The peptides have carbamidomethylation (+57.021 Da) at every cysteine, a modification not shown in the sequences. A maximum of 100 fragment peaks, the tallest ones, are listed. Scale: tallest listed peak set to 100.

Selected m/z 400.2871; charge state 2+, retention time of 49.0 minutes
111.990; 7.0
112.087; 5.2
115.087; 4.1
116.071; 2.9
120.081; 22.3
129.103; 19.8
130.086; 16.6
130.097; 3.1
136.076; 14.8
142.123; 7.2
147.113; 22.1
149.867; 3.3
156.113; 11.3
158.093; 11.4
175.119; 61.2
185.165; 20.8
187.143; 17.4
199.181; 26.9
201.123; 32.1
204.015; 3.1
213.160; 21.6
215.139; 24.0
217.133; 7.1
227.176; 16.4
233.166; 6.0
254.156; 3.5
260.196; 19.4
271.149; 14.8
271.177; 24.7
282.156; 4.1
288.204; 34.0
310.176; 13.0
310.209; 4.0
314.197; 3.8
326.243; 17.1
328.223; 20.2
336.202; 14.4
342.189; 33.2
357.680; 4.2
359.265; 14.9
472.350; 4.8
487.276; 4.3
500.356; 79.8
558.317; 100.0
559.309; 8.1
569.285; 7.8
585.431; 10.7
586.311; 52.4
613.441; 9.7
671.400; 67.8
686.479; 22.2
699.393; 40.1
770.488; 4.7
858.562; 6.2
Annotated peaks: 147.113 [y_1 +K], 260.196 [y_2 +L], 359.265 [y_3 +V], 472.350 [y_4 +L], 585.431 [y_5 +L], 686.479 [y_6 +T], 215.139 [b_2 +IT], 328.223 [b_3 +L], 129.103 [y_1-H2O], 130.086 [y_1-NH3], 310.209 [b_3-H2O], 187.143 [a_2]
Best hit: ITLLVLK
Confidence: 95%
Monoisotopic mass: 798.5579 Da; Precursor mass error: +2.2 ppm; Matched intensity: 19%; Residues whose order the peaks leave open: none

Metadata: Conditions of this sample: organism: Treponema pedis; material: cell pellet. The sample was digested using trypsin. What were the spectra measured on? Q Exactive.